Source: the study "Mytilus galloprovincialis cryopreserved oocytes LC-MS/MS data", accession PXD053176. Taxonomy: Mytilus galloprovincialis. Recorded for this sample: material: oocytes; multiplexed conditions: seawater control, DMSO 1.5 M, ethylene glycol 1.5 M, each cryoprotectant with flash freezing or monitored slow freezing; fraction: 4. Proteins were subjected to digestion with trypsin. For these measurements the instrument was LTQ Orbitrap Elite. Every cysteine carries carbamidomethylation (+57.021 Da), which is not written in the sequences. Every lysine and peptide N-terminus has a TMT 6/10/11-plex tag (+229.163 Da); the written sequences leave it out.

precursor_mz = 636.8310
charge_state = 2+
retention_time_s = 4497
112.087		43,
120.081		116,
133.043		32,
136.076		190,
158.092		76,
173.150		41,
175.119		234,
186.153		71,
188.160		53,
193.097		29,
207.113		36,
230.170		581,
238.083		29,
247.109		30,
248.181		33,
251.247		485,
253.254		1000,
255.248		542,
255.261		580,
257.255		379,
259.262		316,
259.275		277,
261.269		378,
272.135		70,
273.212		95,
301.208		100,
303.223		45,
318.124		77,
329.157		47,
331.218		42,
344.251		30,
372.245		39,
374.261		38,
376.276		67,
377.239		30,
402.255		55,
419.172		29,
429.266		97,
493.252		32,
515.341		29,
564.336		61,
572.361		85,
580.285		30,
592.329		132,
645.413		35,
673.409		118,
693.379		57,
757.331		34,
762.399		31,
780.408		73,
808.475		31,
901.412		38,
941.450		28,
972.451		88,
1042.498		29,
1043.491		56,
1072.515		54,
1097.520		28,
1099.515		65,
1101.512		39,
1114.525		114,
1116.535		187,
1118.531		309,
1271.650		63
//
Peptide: AAGYTSFGNR
Confidence: high, 99%
Calculated monoisotopic mass: 1271.6461 Da; Intensity explained: 27%; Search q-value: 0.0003; Protein's organism: Mytilus galloprovincialis; Residues the ladder does not order: F7-N9
Assigned peaks: 112.087 (immonium R-NH3), 120.081 (immonium F), 136.076 (immonium Y), 158.092 (y1-NH3), 175.119 (y1), 230.170 (whole tag), 272.135 (y2-NH3), 273.212 (a1), 301.208 (b1), 329.157 (y3-NH3), 344.251 (a2), 372.245 (b2), 429.266 (b3), 493.252 (y4), 564.336 (a4), 580.285 (y5), 592.329 (b4), 693.379 (b5), 762.399 (b6-H2O), 780.408 (b6), 901.412 (y8), 972.451 (y9)